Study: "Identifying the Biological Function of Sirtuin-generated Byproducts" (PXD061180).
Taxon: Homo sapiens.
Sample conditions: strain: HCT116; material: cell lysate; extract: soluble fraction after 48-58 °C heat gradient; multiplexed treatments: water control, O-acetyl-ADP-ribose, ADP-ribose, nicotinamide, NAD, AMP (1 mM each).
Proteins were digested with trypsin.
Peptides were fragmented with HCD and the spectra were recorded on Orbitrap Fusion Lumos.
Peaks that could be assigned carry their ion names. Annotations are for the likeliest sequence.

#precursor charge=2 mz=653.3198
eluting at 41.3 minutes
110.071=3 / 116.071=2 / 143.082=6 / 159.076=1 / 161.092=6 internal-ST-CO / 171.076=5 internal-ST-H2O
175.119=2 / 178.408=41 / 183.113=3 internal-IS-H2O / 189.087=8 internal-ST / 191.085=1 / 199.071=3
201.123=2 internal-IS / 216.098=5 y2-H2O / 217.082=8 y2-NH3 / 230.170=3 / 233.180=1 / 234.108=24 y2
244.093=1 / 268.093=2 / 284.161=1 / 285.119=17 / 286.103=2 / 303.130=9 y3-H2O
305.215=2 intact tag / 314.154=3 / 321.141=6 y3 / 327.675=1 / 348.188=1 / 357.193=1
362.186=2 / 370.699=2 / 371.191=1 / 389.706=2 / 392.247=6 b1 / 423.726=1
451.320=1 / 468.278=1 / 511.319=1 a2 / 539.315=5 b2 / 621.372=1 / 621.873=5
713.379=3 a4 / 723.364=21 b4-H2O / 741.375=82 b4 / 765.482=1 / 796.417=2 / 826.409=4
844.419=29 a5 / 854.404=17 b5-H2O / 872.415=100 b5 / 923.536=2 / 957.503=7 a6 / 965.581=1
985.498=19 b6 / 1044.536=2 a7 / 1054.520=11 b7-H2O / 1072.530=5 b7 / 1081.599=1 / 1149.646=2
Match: [TMTpro]-SFDSMISTN
Conf.: almost certain, 99%
Modified residues: a TMTpro tag on the N-terminus; Molecular formula: C49[13C]7H89N11[15N]2O20S; Calculated mass: 1304.6243 Da; Mass error: +0.6 ppm; Explained intensity: 76%; Bonds covered: 6 of 8; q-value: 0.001; Protein: Glutathione reductase, mitochondrial (GSR, P00390); Position in protein: 269-277; Peptide ends: one end was not made by the enzyme; Order not fixed by the main ion series: D3-S4, T8-N9